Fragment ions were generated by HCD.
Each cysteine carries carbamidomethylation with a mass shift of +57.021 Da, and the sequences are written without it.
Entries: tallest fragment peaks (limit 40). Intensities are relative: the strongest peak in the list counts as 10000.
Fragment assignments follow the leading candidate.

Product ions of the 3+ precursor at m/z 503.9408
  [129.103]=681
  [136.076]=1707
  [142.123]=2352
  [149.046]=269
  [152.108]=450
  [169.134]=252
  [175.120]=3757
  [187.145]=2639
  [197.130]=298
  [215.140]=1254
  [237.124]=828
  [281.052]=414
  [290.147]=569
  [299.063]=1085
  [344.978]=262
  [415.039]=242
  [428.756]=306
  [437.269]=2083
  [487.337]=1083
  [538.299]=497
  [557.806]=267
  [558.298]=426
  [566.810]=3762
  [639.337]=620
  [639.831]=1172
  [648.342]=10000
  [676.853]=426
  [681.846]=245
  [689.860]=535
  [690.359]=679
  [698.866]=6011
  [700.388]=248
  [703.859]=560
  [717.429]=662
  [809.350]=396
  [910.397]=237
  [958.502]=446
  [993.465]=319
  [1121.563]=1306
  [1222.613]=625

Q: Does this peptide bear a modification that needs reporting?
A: The answer is no.

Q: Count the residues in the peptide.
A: It has 13 residues.

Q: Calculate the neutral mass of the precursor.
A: The expression (m/z − 1.00728) × 3 evaluates to 1508.801 Da.

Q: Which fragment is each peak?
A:
y_1: 175.12
y_4: 487.34
y_6: 717.43
y_7++: 437.27
y_9++: 538.30
y_10++: 566.81
y_11++: 648.34
y_12++: 698.87
b_2: 215.14
y_7-NH3++: 428.76
y_10-H2O++: 557.81
y_10-NH3++: 558.30
y_11-H2O++: 639.34
y_11-NH3++: 639.83
y_12-H2O++: 689.86
y_12-NH3++: 690.36
b_2-H2O: 197.13
a_2: 187.15
imm(Y): 136.08

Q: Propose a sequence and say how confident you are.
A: ITYGSDRTEALKR (confidence 99%)

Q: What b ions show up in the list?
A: b2.

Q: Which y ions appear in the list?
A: y1, y4, y6, y7, y9, y10, y11 and y12.

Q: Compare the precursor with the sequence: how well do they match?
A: Compared with the calculated m/z (503.9388), the error amounts to +3.9 ppm.